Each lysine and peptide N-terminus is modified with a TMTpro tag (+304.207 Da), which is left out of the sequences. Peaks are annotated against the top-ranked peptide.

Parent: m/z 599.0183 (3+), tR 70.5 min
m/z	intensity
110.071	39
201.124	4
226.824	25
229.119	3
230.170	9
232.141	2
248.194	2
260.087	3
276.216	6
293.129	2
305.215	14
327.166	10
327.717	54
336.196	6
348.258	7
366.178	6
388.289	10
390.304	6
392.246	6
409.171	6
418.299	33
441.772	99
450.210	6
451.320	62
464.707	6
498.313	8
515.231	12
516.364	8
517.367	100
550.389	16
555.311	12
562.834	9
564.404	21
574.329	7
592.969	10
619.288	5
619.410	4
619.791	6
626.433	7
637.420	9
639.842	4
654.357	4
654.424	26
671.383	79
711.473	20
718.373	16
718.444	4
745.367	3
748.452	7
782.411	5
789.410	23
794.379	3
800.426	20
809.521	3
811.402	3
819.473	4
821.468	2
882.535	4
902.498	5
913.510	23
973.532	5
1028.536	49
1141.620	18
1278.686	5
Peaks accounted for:
232.14,y2 +GR
574.33,y5 +TQI
671.38,y6 +P
336.20,y6^2+
800.43,y7 +E
913.51,y8 +I
1028.54,y9 +D
1141.62,y10 +I
1278.69,y11 +H
639.84,y11^2+
418.30,b1 +I
517.37,b2 +V
654.42,b3 +H
327.72,b3^2+
882.54,b5 +ID
441.77,b5^2+
498.31,b6^2+ +I
562.83,b7^2+ +E
654.36,y6-17
782.41,y7-18
390.30,a1
626.43,a3
201.12,int(ID-28)
229.12,int(ID)
327.17,int(PTQ)
366.18,int(HID)
110.07,imm H
305.22,cleaved tag
Top candidate: IVHIDIEPTQIGR
Conf.: 99%
Mods: only the fixed ones
Formula: C74[13C]7H136N20[15N]2O23
Calculated monoisotopic mass: 1794.0324 Da
Bond coverage: 9 of 12
Observed mass: 1794.033 Da
Order not fixed by the main ion series: T9-I11, G12-R13

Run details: Enzyme used for proteolysis: trypsin. Acquisition was done on Orbitrap Fusion Lumos.